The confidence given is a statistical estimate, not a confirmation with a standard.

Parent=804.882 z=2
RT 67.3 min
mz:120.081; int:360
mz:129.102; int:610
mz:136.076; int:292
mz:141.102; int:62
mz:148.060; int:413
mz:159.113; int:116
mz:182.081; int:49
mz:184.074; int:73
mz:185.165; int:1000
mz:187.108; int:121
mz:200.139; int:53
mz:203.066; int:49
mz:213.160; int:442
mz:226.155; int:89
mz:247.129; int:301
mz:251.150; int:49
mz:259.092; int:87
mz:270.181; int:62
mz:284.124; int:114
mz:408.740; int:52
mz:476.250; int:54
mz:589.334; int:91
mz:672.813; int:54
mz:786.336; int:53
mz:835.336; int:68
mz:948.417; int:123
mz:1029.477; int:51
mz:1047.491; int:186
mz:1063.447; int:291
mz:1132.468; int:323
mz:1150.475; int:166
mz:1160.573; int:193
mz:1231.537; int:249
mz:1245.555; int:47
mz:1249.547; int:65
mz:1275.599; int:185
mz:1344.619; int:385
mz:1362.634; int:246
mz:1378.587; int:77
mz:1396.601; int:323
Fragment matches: 148.060 = y1, 247.129 = y2, 1396.601 = y13, 213.160 = b2, 270.181 = b3, 1047.491 = b10, 1160.573 = b11, 1275.599 = b12, 1362.634 = b13, 1378.587 = y13-18, 1029.477 = b10-18, 1344.619 = b13-18, 672.813 = b13-18(2+), 185.165 = a2, 159.113 = int(SV-28), 187.108 = int(SV), 203.066 = int(DS), 120.081 = immonium F, 136.076 = immonium Y
Call: VLGGYDGHTFLDSVE
Confidence: 0.99
Mods: none
Formula: C72H105N17O25
Share of listed intensity explained: 64%
Backbone bonds with an ion: 7 of 14
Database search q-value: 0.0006
Species: Homo sapiens
Neutral mass: 1607.749 Da

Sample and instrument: The study's record names Homo sapiens and Human immunodeficiency virus 1. Sample details: strain: CD4.221-C*12:02; material: B lymphoblastoid cells; treatment: HIV-1 NL4-3 PolV472A infection; genotype: virus Pol V472A mutant; time: 3 days post infection; extract: HLA class I peptides (W6/32 immunoprecipitation); fraction: even fraction pool. No protease was added before measurement. The spectra were recorded on Q Exactive HF.